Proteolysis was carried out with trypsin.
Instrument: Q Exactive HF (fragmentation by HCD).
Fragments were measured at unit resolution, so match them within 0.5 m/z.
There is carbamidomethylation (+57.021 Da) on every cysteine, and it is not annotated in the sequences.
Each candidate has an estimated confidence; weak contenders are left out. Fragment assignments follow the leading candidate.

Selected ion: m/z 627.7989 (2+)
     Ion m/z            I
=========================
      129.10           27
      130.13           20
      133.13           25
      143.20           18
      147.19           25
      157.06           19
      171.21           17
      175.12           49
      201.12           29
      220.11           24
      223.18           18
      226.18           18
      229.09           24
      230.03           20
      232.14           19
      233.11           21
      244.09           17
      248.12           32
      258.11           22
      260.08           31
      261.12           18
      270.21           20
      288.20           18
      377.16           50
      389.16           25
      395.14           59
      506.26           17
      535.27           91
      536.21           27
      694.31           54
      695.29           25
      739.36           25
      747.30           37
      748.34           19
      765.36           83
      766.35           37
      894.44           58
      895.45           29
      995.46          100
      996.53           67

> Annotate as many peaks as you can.
157.06: y1-H2O; 175.12: y1; 232.14: a2; 260.08: b2; 270.21: y2-H2O; 288.20: y2; 506.26: y4; 694.31: y6; 695.29: y6 M+1; 765.36: y7; 766.35: y7 M+1; 894.44: y8; 895.45: y8 M+1; 995.46: y9; 996.53: y9 M+1

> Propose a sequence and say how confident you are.
VCTEAGMFAIR (confidence 99%)

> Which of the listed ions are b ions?
b2.

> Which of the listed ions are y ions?
y1, y2, y4, y6, y7, y8 and y9.

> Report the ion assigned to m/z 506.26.
m/z: 506.26 | Ion: y4 | Description: the last 4 residues (FAIR), charge 1+

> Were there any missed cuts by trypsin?
Zero missed sites.